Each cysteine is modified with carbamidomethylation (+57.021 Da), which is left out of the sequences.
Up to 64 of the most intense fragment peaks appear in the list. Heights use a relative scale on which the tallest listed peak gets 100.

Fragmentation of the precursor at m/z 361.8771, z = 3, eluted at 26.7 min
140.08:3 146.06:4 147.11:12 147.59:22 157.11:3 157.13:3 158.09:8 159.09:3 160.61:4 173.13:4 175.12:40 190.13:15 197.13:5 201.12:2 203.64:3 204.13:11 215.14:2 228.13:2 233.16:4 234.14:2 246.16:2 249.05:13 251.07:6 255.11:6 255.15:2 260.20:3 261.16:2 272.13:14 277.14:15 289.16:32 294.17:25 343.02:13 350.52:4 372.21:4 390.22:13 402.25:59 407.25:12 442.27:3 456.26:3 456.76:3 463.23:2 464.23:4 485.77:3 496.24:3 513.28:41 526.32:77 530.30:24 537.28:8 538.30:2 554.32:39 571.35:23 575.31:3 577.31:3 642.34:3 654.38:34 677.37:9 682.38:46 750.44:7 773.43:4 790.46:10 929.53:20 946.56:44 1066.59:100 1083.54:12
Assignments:
a4: 526.32
y3: 402.25
b5: 682.38
y7: 946.56
y4-NH3: 513.28
y1: 175.12
b4: 554.32
a5: 654.38
y2: 289.16
b2: 294.17
y4: 530.30
b2^2: 147.59
y7-NH3: 929.53
b2-NH3: 277.14
y2-NH3: 272.13
b3-NH3: 390.22
b3: 407.25
b3^2: 204.13
y6: 790.46
y5: 677.37
y1-NH3: 158.09
y6-NH3: 773.43
int LF-CO: 233.16
y1-H2O: 157.11
int LF: 261.16
int LN: 228.13
Candidates, best first:
* HRLFQLNR [near certain]
Modifications: none | Mass error: -0.3 ppm | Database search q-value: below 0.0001 | Protein: Spectrin beta chain, non-erythrocytic 1 (SPTBN1, Q01082) | Organism: Homo sapiens | Precursor neutral mass: 1082.609 Da | Residues the ladder does not order: none

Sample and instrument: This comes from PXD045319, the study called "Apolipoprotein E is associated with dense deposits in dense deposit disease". Species of origin: Homo sapiens. Conditions of this sample: material: laser-microdissected glomeruli (FFPE kidney biopsy); clinical group: C3 glomerulonephritis. The peptides come from proteins digested with trypsin.